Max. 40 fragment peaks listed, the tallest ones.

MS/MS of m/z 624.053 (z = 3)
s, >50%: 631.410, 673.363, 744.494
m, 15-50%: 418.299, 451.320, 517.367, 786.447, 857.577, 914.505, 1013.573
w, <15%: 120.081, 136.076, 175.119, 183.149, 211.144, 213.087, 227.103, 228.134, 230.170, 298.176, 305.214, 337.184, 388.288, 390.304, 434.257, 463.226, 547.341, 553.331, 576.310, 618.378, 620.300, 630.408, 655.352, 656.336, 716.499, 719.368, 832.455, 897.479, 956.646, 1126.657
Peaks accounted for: 631.41 = b3 | 673.36 = y6 | 744.49 = b4 | 857.58 = b5 | 914.51 = y8 | 1013.57 = y9 | 418.30 = b1 | 786.45 = y7 | 517.37 = b2 | 305.21 = tag ion | 716.50 = a4 | 463.23 = y4 | 956.65 = b6 | 656.34 = y6-NH3 | 576.31 = y5 | 337.18 = y6++ | 897.48 = y8-NH3 | 228.13 = internal-NI | 175.12 = y1 | 183.15 = internal-LP-CO | 618.38 = parent-NH3+++ | 390.30 = a1 | 211.14 = internal-LP | 1126.66 = y10 | 655.35 = y6-H2O | 298.18 = internal-PLS
Top candidate: [TMTpro]-LVNILVQLPLSSNR
Posterior probability: 0.99
Monoisotopic mass: 1869.1372 Da; Explained intensity: 85%; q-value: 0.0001; Species: Mus musculus; Observed mass: 1869.137 Da; Order not shown by the fragments: S11-N13

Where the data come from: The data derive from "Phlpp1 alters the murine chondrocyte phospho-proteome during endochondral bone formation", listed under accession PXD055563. Sample organism: Mus musculus. Cleavage enzyme: trypsin. The experiment used Orbitrap Fusion Lumos as its mass spectrometer.